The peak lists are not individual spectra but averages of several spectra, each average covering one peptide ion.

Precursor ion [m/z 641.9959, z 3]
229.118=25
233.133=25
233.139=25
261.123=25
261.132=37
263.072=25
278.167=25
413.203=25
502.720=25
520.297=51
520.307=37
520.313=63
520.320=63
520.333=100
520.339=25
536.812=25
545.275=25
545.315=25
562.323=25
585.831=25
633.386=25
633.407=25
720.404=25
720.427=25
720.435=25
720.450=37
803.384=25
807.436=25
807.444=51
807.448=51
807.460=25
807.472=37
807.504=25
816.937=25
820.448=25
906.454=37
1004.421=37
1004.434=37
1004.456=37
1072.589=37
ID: LDM[Oxidation]IREDDLSSLPYLK
Reliability: high
Modified residues: oxidation on M3 | Chemical formula: C84H138N20O29S | Monoisotopic mass: 1922.9659 Da | Matched intensity: 15% | Cleavages seen: 5 of 15 | Source protein: Cytochrome P450 71C3 (CYP71C3, P93703) | Protein positions: 369-384 | Species: Zea mays
Assigned peaks: 229.118 (b2), 502.720 (b8++), 520.313 (y4), 720.427 (y6), 807.460 (y7), 1004.434 (b8)

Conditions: The material is from Zea mays. Fragmentation was carried out by CID.